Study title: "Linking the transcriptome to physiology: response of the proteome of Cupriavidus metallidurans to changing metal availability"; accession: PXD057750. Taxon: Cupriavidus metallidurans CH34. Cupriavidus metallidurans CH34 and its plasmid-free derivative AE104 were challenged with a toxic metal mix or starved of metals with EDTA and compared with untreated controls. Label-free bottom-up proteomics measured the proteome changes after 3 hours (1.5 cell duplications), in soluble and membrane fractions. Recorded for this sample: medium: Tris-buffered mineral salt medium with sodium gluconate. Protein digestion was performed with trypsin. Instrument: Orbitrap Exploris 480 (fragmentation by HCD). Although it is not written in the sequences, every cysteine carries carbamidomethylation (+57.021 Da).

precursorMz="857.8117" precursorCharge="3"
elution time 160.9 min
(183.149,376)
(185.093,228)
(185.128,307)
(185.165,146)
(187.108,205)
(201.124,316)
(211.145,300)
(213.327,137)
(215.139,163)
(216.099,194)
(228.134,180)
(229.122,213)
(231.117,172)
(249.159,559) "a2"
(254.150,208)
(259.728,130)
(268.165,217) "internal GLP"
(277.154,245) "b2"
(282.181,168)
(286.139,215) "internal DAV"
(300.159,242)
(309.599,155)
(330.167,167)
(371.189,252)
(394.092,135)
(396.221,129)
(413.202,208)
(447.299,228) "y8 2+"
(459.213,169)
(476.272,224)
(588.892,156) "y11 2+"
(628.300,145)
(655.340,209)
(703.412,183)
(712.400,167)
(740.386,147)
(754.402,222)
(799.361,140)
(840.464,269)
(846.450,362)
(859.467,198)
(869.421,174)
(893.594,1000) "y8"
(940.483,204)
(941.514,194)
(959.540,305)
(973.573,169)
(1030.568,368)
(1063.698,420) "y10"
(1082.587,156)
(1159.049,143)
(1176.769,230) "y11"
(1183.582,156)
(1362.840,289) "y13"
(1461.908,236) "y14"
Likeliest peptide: LYANTDFDAVVADLGLPLIVKPAR
Confidence in the match: highly likely, 90%
PTMs: none
Calculated monoisotopic mass: 2570.4108 Da
Mass error: +1.0 ppm
Bonds covered: 6 of 23
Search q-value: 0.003
Protein's organism: Cupriavidus metallidurans
Observed mass: 2570.413 Da
Order not fixed by the main ion series: L1-Y2, A3-V10, A12-D13, G15-L16, P17-R24